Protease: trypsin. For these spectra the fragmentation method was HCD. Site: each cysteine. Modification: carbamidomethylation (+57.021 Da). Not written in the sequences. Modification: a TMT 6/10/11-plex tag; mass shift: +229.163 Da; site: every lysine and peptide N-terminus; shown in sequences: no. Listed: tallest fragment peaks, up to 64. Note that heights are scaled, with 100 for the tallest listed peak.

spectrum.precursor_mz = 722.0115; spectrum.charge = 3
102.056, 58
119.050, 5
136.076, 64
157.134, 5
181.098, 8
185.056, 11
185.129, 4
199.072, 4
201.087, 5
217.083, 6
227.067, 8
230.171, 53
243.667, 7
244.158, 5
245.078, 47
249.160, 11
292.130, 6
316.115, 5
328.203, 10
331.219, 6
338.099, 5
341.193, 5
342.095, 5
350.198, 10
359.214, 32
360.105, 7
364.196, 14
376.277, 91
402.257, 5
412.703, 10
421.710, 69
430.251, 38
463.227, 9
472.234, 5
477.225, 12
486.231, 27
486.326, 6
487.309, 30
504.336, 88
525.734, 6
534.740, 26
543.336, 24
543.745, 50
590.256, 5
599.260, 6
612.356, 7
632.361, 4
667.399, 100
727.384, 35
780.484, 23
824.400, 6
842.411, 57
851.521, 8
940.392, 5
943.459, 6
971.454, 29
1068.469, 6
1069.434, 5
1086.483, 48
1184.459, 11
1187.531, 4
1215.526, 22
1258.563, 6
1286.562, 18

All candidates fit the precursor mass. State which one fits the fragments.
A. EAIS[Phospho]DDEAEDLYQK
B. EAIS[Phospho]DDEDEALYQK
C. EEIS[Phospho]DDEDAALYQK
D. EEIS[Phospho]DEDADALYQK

Answer: B, EAIS[Phospho]DDEDEALYQK. Count the b and y ions that match: 9 for A, 11 for B, 6 for C and 6 for D.

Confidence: secure, 99%
Explained peaks: 667.399 y_3+, 376.277 y_1+, 504.336 y_2+, 136.076 imm. Y, 102.056 imm. E, 842.411 b_6-H3PO4+, 230.171 tag ion, 1086.483 b_8-H3PO4+, 245.078 internal-DE, 430.251 b_2+, 727.384 b_5-H3PO4+, 359.214 b_1+, 487.309 y_2-NH3+, 971.454 b_7-H3PO4+, 543.336 b_3+, 780.484 y_4+, 1215.526 b_9-H3PO4+, 1286.562 b_10-H3PO4+, 1184.459 b_8+, 227.067 internal-DE-H2O, 851.521 y_5+, 612.356 b_4-H3PO4+, 360.105 internal-DDE, 486.326 y_2-H2O+, 292.130 internal-YQ, 217.083 internal-DE-CO, 331.219 a_1+, 940.392 b_6+, 244.158 y_2-NH3++, 402.257 a_2+, 201.087 internal-EA, 316.115 internal-DEA, 1069.434 b_7+, 157.134 internal-AI-CO, 342.095 internal-DDE-H2O, 185.129 internal-AI